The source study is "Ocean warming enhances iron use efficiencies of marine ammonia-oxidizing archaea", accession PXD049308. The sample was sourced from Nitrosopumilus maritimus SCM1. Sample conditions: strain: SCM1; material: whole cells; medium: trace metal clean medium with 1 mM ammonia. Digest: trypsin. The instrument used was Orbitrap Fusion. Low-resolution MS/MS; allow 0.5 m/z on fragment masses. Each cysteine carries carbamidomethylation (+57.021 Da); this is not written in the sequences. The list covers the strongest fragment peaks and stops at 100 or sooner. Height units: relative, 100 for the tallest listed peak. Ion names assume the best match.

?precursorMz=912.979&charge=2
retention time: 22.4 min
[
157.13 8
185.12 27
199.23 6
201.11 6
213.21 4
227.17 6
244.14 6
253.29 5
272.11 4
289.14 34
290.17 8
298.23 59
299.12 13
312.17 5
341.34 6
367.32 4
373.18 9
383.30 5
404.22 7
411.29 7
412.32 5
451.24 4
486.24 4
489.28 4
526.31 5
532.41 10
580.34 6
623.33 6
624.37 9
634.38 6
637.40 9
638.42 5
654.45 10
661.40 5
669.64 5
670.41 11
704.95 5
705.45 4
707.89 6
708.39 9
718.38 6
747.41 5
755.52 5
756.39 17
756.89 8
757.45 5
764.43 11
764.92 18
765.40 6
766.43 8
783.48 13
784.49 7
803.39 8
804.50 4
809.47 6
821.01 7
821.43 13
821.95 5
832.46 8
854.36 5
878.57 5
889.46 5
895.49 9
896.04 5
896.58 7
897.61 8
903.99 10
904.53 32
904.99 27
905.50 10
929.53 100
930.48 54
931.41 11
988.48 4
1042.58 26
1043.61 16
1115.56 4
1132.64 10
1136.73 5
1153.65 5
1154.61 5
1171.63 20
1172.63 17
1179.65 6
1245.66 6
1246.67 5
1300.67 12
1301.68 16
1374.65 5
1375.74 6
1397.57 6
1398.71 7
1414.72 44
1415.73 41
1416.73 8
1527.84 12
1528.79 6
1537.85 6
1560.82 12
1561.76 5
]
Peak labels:
  289.14 y2
  404.22 y3
  532.41 y4
  661.40 y5
  718.38 y6
  832.46 y7
  929.53 y8
  1042.58 y9
  1171.63 y10
  1300.67 y11
  1414.72 y12
  707.89 y12^2+
  1527.84 y13
  764.43 y13^2+
  821.01 y14^2+
  185.12 b2
  298.23 b3
  411.29 b4
  654.45 b6
  783.48 b7
  896.58 b8
  272.11 y2-NH3
  1153.65 y10-H2O
  1154.61 y10-NH3
  637.40 b6-NH3
  766.43 b7-NH3
  878.57 b8-H2O
  383.30 a4
  755.52 a7
  903.99 parent-H2O^2+
  638.42 b6-NH3 13C
  784.49 b7 13C
  930.48 y8 13C
  1043.61 y9 13C
  1172.63 y10 13C
  1415.73 y12 13C
  1528.79 y13 13C
Peptide: ALLINEELPNGEKDNR, probability 0.99
Intensity explained: 56%; Backbone bonds with an ion: 13 of 15; Protein match: ferredoxin--NADP(+) reductase (Nmar_0253, A9A321); Neutral mass: 1823.943 Da; Order not fixed by the main ion series: A1-L2, N15-R16